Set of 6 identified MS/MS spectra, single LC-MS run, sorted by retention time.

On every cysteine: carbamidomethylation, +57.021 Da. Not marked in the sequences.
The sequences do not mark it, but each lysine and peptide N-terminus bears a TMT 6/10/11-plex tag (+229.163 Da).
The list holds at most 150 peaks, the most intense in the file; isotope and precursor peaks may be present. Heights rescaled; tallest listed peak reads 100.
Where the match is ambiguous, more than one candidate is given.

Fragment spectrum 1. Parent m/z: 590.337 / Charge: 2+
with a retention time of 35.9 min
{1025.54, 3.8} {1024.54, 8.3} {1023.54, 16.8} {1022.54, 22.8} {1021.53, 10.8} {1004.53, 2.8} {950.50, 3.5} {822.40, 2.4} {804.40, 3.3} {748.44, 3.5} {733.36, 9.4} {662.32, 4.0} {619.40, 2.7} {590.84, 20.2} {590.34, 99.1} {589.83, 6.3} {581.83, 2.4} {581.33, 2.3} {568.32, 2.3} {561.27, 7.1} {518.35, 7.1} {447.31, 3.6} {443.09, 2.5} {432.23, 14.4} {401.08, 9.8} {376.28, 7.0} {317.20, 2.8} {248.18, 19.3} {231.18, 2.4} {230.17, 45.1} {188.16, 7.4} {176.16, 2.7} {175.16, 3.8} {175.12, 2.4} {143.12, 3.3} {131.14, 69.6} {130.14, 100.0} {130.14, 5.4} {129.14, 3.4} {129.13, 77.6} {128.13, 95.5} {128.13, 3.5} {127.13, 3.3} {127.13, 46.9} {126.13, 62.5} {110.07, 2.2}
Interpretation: SDETAAK
P(correct): 0.99
Mods: only the fixed ones
Bond coverage: 6 of 6
Measured neutral mass: 1178.659 Da
Matched peaks:
tag reporter: 126.13
tag reporter: 127.13
tag reporter: 127.13
tag reporter: 128.13
tag reporter: 128.13
tag reporter: 129.13
tag reporter: 129.14
tag reporter: 130.14
tag reporter: 130.14
tag reporter: 131.14
tag ion: 230.17
tag ion isotope: 231.18
b(1): 317.20
y(1): 376.28
b(2): 432.23
y(2): 447.31
y(3): 518.35
b(3): 561.27
parent-H2O²⁺: 581.33
parent-H2O²⁺ isotope: 581.83
parent²⁺: 590.34
parent²⁺ isotope: 590.84
y(4): 619.40
b(4): 662.32
b(5): 733.36
y(5): 748.44
b(6): 804.40

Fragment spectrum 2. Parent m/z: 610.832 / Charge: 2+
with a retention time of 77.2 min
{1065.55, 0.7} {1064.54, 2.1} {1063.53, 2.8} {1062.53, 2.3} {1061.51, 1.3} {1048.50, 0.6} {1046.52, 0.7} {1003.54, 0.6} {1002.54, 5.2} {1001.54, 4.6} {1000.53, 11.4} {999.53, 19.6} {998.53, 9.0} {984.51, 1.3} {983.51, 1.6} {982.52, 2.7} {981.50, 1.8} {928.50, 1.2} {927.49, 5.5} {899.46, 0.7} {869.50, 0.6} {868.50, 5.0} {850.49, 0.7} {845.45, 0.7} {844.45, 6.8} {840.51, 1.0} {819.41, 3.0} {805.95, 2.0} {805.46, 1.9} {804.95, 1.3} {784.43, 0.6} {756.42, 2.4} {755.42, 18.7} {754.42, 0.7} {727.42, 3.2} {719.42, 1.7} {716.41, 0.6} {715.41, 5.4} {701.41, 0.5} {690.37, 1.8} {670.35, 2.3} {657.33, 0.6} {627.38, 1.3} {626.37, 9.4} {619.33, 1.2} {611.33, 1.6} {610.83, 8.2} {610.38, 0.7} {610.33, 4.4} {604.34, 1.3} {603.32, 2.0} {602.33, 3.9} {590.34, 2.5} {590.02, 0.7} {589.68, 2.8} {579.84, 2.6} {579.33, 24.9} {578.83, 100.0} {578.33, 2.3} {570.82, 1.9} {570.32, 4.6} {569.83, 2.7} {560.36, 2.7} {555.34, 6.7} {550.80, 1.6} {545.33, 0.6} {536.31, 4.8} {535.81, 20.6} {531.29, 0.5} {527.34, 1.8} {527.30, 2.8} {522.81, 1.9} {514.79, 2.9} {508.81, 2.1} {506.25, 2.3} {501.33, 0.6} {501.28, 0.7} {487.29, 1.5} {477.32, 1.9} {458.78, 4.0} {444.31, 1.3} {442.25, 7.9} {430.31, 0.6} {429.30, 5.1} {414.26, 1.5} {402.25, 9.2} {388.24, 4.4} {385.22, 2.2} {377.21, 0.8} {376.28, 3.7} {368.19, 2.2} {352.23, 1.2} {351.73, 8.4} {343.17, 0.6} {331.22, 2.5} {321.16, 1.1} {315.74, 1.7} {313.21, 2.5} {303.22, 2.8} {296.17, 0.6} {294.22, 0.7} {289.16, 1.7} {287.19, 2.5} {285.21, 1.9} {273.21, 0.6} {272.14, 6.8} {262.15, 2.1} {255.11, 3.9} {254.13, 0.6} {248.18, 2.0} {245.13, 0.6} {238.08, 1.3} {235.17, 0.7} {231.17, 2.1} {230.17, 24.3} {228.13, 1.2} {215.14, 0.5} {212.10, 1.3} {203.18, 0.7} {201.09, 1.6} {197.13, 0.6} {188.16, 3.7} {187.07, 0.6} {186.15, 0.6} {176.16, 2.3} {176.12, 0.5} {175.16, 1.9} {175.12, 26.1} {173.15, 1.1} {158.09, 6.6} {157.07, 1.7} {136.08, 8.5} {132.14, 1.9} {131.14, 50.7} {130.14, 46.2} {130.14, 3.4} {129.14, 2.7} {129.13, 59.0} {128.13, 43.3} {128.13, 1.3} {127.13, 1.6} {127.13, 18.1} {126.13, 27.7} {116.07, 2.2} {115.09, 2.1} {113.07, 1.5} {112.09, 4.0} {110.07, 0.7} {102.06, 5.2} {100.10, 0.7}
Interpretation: M[+15.9949]EIAELNR
P(correct): 0.99
Mods: oxidation on M1
Bond coverage: 7 of 7
Measured neutral mass: 1219.649 Da
Matched peaks:
E immonium: 102.06
R-NH3 immonium: 112.09
tag reporter: 126.13
tag reporter: 127.13
tag reporter: 127.13
tag reporter: 128.13
tag reporter: 128.13
tag reporter: 129.13
tag reporter: 129.14
tag reporter: 130.14
tag reporter: 130.14
tag reporter: 131.14
tag reporter isotope: 132.14
y(1)-NH3: 158.09
y(1): 175.12
y(1) isotope: 176.12
tag ion: 230.17
tag ion isotope: 231.17
y(2)-NH3: 272.14
y(2): 289.16
b(1): 377.21
y(3)-NH3: 385.22
y(3): 402.25
b(2)-CH4SO: 442.25
b(2): 506.25
y(4): 531.29
b(3)-CH4SO: 555.34
parent-CH4SO²⁺: 578.83
parent-CH4SO²⁺ isotope: 579.33
parent-CH4SO²⁺ 2nd isotope: 579.84
y(5): 602.33
parent²⁺: 610.83
parent²⁺ isotope: 611.33
b(3): 619.33
b(4)-CH4SO: 626.37
b(4)-CH4SO isotope: 627.38
b(4): 690.37
y(6): 715.41
y(6) isotope: 716.41
b(5)-CH4SO: 755.42
b(5)-CH4SO isotope: 756.42
b(5): 819.41
y(7): 844.45
y(7) isotope: 845.45
b(6)-CH4SO: 868.50
b(6)-CH4SO isotope: 869.50

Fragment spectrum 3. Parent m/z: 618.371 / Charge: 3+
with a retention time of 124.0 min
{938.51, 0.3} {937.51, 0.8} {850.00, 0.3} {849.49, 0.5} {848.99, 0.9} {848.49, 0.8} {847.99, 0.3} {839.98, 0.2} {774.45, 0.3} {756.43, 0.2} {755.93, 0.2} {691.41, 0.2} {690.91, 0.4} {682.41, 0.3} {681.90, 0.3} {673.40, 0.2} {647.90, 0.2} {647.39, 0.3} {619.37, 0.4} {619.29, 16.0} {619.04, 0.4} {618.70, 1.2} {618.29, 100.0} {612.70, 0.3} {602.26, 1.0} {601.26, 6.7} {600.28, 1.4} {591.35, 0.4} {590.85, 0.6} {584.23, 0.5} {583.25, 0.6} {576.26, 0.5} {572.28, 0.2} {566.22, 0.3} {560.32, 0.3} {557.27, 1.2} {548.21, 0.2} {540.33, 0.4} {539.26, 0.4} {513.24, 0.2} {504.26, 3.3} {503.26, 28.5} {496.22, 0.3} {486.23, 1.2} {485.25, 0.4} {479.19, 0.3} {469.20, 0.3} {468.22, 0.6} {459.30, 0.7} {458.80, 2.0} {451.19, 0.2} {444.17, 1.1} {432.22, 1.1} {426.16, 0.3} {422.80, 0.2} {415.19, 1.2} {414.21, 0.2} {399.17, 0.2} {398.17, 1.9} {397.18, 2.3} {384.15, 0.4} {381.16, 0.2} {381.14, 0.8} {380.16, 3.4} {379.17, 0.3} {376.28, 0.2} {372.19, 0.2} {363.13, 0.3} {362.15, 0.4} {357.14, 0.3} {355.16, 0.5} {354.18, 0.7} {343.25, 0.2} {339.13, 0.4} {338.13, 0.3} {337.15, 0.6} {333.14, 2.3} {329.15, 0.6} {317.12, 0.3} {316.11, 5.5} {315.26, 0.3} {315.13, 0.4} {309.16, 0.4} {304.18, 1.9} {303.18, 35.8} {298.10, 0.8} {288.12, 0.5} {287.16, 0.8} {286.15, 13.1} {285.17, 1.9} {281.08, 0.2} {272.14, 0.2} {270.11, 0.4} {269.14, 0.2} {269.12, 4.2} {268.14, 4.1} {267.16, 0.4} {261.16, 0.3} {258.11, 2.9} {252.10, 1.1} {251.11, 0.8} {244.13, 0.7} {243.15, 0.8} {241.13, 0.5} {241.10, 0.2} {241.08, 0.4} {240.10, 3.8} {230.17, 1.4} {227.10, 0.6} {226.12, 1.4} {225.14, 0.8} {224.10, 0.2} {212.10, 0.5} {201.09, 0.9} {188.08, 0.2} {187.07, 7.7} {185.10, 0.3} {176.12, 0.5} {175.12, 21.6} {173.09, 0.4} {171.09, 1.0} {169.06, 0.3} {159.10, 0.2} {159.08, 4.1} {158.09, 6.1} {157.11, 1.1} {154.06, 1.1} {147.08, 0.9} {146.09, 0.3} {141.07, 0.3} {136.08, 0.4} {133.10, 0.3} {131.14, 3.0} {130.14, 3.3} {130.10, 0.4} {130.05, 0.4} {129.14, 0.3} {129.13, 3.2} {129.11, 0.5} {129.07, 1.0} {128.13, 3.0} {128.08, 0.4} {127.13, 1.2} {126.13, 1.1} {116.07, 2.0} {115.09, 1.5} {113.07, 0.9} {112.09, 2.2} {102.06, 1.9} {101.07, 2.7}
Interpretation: IKTDYTLSIANR
P(correct): 0.90
Mods: only the fixed ones
Bond coverage: 7 of 11
Measured neutral mass: 1852.091 Da
Matched peaks:
R-NH3 immonium: 112.09
tag reporter: 126.13
tag reporter: 127.13
tag reporter: 128.13
R immonium: 129.11
tag reporter: 129.13
tag reporter: 129.14
tag reporter: 130.14
tag reporter: 131.14
Y immonium: 136.08
y(1)-H2O: 157.11
y(1)-NH3: 158.09
y(1)-NH3 isotope: 159.10
y(1): 175.12
y(1) isotope: 176.12
tag ion: 230.17
y(2)-NH3: 272.14
a(1): 315.26
b(1): 343.25
b(4)²⁺: 458.80
b(4)²⁺ isotope: 459.30
b(5)²⁺: 540.33
y(5): 560.32
b(6)²⁺: 590.85
b(6)²⁺ isotope: 591.35
parent-NH3³⁺: 612.70
b(7)²⁺: 647.39
b(7)²⁺ isotope: 647.90
y(6): 673.40
b(8)-H2O²⁺: 681.90
b(8)-H2O²⁺ isotope: 682.41
b(8)²⁺: 690.91
b(8)²⁺ isotope: 691.41
y(11)²⁺: 755.93
y(11)²⁺ isotope: 756.43
y(7): 774.45
y(8): 937.51
y(8) isotope: 938.51

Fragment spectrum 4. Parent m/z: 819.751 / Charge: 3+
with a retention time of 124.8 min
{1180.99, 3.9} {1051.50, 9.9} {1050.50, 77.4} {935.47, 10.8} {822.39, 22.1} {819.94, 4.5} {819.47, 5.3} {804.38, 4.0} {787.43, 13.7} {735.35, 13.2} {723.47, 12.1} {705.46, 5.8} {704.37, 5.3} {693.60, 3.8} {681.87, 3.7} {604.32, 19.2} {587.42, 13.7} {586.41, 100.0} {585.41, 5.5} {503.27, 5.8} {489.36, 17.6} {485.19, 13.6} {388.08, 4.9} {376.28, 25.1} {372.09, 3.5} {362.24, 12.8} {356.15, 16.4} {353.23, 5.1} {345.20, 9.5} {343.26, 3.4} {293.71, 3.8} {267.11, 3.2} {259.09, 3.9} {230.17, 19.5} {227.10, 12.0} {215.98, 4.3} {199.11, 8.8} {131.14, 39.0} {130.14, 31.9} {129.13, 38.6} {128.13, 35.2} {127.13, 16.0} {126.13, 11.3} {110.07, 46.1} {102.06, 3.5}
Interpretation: DSATMSLDPEEEAEHPIK
P(correct): 0.99
Mods: only the fixed ones
Bond coverage: 11 of 17
Measured neutral mass: 2456.231 Da
Matched peaks:
E immonium: 102.06
H immonium: 110.07
tag reporter: 126.13
tag reporter: 127.13
tag reporter: 128.13
tag reporter: 129.13
tag reporter: 130.14
tag reporter: 131.14
internal PE-CO: 199.11
internal PE: 227.10
tag ion: 230.17
internal EE: 259.09
internal EH: 267.11
y(3)²⁺: 293.71
b(1): 345.20
internal PEE: 356.15
y(4)²⁺: 362.24
y(1): 376.28
internal PEEE: 485.19
y(2): 489.36
b(3): 503.27
y(3): 586.41
y(3) isotope: 587.42
b(4): 604.32
y(10)²⁺: 704.37
y(4)-H2O: 705.46
y(4): 723.47
b(5): 735.35
b(6)-H2O: 804.38
b(6): 822.39
b(7): 935.47
b(8): 1050.50
b(8) isotope: 1051.50

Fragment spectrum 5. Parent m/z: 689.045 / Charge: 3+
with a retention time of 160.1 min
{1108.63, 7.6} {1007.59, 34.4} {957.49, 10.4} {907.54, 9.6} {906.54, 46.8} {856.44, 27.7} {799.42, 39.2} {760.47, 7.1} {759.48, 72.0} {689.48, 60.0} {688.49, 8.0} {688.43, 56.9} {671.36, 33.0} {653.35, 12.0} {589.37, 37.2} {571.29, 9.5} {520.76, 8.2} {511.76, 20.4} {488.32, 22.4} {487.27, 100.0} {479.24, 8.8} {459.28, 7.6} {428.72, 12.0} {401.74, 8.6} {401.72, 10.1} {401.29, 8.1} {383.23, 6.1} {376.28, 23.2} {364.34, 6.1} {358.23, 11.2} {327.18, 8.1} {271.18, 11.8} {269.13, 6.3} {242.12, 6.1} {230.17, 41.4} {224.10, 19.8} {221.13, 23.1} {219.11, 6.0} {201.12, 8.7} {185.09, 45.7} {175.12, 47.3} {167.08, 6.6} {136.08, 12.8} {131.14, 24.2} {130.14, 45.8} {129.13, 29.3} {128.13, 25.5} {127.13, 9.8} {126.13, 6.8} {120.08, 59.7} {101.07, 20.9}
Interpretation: QEPSQGTTTFAVTSILR
P(correct): 0.99
Mods: only the fixed ones
Bond coverage: 13 of 16
Measured neutral mass: 2064.113 Da
Matched peaks:
Q immonium: 101.07
F immonium: 120.08
tag reporter: 126.13
tag reporter: 127.13
tag reporter: 128.13
tag reporter: 129.13
tag reporter: 130.14
tag reporter: 131.14
internal PS-H2O: 167.08
y(1): 175.12
internal PS: 185.09
internal VT: 201.12
internal FA: 219.11
tag ion: 230.17
y(2)-NH3: 271.18
b(1): 358.23
y(3): 401.29
a(2): 459.28
b(2): 487.27
y(4): 488.32
y(5): 589.37
b(4)-H2O: 653.35
b(4): 671.36
y(7): 759.48
y(7) isotope: 760.47
b(5): 799.42
b(6): 856.44
y(8): 906.54
y(8) isotope: 907.54
b(7): 957.49
y(9): 1007.59
y(10): 1108.63

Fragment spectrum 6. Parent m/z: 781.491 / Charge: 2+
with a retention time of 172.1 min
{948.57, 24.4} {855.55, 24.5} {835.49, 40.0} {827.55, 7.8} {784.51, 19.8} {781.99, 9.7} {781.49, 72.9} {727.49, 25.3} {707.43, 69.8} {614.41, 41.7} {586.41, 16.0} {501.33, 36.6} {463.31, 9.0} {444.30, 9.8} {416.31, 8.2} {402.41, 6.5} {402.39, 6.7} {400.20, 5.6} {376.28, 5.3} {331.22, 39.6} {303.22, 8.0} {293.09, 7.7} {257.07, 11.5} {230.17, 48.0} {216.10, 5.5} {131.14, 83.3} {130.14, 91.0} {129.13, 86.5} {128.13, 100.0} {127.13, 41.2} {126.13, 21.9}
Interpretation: TIGIIGAPFSK
P(correct): 0.99
Mods: only the fixed ones
Bond coverage: 9 of 10
Measured neutral mass: 1560.967 Da
Matched peaks:
tag reporter: 126.13
tag reporter: 127.13
tag reporter: 128.13
tag reporter: 129.13
tag reporter: 130.14
tag reporter: 131.14
tag ion: 230.17
a(1): 303.22
b(1): 331.22
y(1): 376.28
a(2): 416.31
b(2): 444.30
y(2): 463.31
b(3): 501.33
a(4): 586.41
b(4): 614.41
y(4): 707.43
b(5): 727.49
parent²⁺: 781.49
parent²⁺ isotope: 781.99
b(6): 784.51
a(7): 827.55
y(6): 835.49
b(7): 855.55
y(7): 948.57

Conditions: Digestion of the proteins employed trypsin. Instrument: Q Exactive HF.